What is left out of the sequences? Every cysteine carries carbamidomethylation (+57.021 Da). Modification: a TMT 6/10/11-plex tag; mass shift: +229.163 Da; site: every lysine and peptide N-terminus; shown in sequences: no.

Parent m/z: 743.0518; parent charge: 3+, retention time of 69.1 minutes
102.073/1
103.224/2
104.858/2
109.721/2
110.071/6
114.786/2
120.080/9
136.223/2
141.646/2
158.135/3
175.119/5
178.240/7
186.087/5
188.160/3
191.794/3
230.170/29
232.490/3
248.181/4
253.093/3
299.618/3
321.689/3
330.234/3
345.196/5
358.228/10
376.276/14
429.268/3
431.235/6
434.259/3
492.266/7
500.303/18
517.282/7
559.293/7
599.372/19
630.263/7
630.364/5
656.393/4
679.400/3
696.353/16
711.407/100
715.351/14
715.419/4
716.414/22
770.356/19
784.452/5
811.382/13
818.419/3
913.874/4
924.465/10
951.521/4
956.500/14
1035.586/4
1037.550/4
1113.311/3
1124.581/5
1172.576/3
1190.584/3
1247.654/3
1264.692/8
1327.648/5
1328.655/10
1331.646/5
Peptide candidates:
1. QAAVGQGDFSLLDHQGQAR (confident)
Calculated mass: 2226.1344 Da | Intensity explained: 37% | Cleavages seen: 15 of 18 | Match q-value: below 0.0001 | Taxon: Felis catus | Observed mass: 2226.134 Da | Stretches of unproven order: G7-D8, G16-A18
Annotation:
175.119,y1
431.235,y4
559.293,y5
696.353,y6
811.382,y7
924.465,y8
1037.550,y9
1124.581,y10
358.228,b1
429.268,b2
500.303,b3
599.372,b4
656.393,b5
784.452,b6
956.500,b8
330.234,a1
110.071,immonium H
120.080,immonium F
230.170,tag ion

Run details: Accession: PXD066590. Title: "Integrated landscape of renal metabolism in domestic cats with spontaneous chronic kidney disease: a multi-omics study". The sample was prepared from Felis catus. Experimental condition: material: kidney cortex. Peptides were produced with trypsin as the protease. Instrument = Orbitrap Fusion Lumos.